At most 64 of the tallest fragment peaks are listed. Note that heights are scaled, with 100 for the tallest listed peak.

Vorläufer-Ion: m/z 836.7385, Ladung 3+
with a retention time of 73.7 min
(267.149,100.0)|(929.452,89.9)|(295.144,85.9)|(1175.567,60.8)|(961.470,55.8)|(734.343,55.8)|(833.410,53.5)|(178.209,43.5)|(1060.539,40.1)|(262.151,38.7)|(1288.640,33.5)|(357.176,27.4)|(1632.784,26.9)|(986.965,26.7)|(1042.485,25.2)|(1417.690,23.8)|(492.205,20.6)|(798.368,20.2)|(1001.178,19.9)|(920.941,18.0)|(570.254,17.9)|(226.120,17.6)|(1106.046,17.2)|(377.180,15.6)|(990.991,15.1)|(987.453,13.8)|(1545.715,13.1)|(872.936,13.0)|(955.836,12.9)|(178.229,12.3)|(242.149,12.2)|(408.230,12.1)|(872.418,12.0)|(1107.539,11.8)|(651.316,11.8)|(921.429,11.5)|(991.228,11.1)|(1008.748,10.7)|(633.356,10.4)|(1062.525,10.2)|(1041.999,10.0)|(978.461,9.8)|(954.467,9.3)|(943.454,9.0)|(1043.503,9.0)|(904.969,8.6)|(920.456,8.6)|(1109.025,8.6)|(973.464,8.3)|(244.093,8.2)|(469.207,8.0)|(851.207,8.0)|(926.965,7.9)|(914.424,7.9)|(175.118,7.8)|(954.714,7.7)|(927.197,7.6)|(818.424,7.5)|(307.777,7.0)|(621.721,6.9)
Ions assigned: y1 175.12 | y2 262.15 | y3 377.18 | y4 492.21 | y5 734.34 | y6 833.41 | y7 961.47 | y8 1060.54 | y9 1175.57 | y10 1288.64 | y11 1417.69 | y13 1632.78 | y15++ 929.45 | y16++ 986.97 | y18++ 1107.54 | b2 295.14 | b3 408.23 | b5 651.32 | y7-H2O 943.45 | y8-NH3 1043.50 | y14-NH3++ 872.42 | y15-NH3++ 920.94 | y17-NH3++ 1042.49 | a2 267.15 | internal-PQ 226.12 | internal-LQ 242.15 | internal-QD 244.09 | internal-LQD 357.18 | internal-QDPQ 469.21 | internal-PQSQE 570.25
Candidate: FFLQDPQSQELDVQVK[GG]DDSR [high, 99%]
Chemical formula: C108H166N30O39 | Monoisotopic mass: 2507.1928 Da | Precursor error: +0.3 ppm | Explained intensity: 72% | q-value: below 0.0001 | From protein: Extended synaptotagmin-1 (ESYT1, Q9BSJ8) | Taxon: Homo sapiens | Residues the ladder does not order: P6-Q7, S8-Q9

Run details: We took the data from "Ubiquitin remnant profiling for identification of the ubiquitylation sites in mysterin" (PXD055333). Taxon: Homo sapiens. Recorded for this sample: strain: HEK293T; material: cells; genotype: mysterin RING finger mutant (H4014N) overexpression; extract: K-ε-GG ubiquitin remnant peptide enrichment. Digested with trypsin. The spectra come from Orbitrap Fusion Lumos, and fragmentation was by HCD.